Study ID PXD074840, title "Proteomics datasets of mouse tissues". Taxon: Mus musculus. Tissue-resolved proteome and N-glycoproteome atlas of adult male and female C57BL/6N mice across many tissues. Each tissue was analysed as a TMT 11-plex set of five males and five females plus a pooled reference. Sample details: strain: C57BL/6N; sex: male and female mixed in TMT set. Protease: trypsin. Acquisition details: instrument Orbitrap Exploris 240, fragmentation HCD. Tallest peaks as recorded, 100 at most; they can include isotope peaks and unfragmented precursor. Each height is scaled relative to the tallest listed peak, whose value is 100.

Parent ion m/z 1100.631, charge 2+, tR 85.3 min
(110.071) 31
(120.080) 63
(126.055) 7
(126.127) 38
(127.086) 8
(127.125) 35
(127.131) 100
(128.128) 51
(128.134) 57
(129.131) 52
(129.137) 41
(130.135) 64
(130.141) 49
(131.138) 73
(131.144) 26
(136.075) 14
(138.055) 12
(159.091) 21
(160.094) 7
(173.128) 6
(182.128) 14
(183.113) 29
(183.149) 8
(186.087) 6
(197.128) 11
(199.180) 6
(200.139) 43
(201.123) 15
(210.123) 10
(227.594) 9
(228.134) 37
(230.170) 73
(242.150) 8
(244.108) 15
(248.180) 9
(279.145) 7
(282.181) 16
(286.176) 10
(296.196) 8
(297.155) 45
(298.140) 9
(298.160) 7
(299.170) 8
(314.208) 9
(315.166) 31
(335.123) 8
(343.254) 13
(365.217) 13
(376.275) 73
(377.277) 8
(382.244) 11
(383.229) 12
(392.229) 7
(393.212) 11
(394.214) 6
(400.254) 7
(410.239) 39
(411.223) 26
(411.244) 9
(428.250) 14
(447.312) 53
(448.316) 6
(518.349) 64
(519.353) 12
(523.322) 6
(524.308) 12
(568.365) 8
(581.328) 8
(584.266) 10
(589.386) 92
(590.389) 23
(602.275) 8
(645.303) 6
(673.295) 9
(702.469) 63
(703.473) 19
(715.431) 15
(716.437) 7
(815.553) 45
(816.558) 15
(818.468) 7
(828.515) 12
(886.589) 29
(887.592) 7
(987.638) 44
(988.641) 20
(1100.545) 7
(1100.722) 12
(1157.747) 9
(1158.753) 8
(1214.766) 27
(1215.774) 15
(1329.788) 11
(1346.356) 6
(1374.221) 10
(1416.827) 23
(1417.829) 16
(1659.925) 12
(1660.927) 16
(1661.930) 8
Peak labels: reporter ion at 126.127 | reporter ion at 127.125 | reporter ion at 127.131 | reporter ion at 128.128 | reporter ion at 128.134 | reporter ion at 129.131 | reporter ion at 129.137 | reporter ion at 130.135 | reporter ion at 130.141 | reporter ion at 131.138 | reporter ion at 131.144 | immonium W at 159.091 | internal SL-CO at 173.128 | internal SL-H2O at 183.113 | a2 at 200.139 | internal SL at 201.123 | b2-H2O at 210.123 | b2 at 228.134 | cleaved tag at 230.170 | internal GW at 244.108 | internal ITA at 286.176 | internal SLL-H2O at 296.196 | b3-H2O at 297.155 | b3-NH3 at 298.140 | b3-H2O isotope at 298.160 | internal SLL at 314.208 | b3 at 315.166 | y1 at 376.275 | y1 isotope at 377.277 | a4 at 400.254 | b4-H2O at 410.239 | b4-NH3 at 411.223 | b4-H2O isotope at 411.244 | b4 at 428.250 | y2 at 447.312 | y2 isotope at 448.316 | y3 at 518.349 | y3 isotope at 519.353 | b5-H2O at 523.322 | b5-NH3 at 524.308 | b6-NH3 at 581.328 | y4 at 589.386 | y4 isotope at 590.389 | y5 at 702.469 | y5 isotope at 703.473 | y6 at 815.553 | y6 isotope at 816.558 | y7 at 886.589 | y7 isotope at 887.592 | y8 at 987.638 | y8 isotope at 988.641 | y10 at 1157.747 | y10 isotope at 1158.753 | y11 at 1214.766 | y11 isotope at 1215.774 | y12 at 1329.788 | y13 at 1416.827 | y13 isotope at 1417.829 | y15 at 1659.925 | y15 isotope at 1660.927 | y15 2nd isotope at 1661.930
Proposed sequence: QVSLLGWSDGGITALIAAAK[TMT6plex] (confidence 99%)
Modifications: a TMT 6/10/11-plex tag on K20
Bonds covered: 16 of 19
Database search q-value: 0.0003
Protein match: Serine hydrolase BPHL (Bphl, Q8R164)
Taxon: Mus musculus
Measured neutral mass: 2199.247 Da